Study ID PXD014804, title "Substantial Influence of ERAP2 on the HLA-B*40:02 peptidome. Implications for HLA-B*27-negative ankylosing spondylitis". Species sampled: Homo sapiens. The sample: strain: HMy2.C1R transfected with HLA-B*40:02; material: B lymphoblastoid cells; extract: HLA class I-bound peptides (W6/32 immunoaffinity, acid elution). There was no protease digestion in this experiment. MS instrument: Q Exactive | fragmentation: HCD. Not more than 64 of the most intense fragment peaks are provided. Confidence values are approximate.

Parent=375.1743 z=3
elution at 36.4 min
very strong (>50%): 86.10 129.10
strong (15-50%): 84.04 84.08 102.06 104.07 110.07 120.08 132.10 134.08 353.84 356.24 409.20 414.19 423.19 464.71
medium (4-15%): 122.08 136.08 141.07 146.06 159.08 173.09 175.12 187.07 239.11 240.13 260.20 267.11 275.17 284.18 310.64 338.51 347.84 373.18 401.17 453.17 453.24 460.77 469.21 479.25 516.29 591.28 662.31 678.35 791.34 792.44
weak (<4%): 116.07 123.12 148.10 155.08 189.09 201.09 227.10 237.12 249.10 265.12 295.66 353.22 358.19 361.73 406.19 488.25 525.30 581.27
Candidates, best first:
  HEADKTYM(+15.99)L	very strong
Intensity explained: 44% | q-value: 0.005 | Protein match: TIP41-like protein (TIPRL, O75663) | Protein positions: 203-211 | Protein's organism: Homo sapiens | Neutral mass: 1122.501 Da | Order not fixed by the main ion series: H1-E2, A3-D4, T6-Y7
Peak assignments:
mz,ion
132.10,y1
267.11,b2
453.17,b4
581.27,b5
423.19,b7++
479.25,y4-CH4SO
249.10,b2-H2O
414.19,b7-H2O++
239.11,a2
353.84,precursor-CH4SO+++
84.04,imm. E-H2O
84.08,imm. K-NH3
86.10,imm. L/I
102.06,imm. E
110.07,imm. H
136.08,imm. Y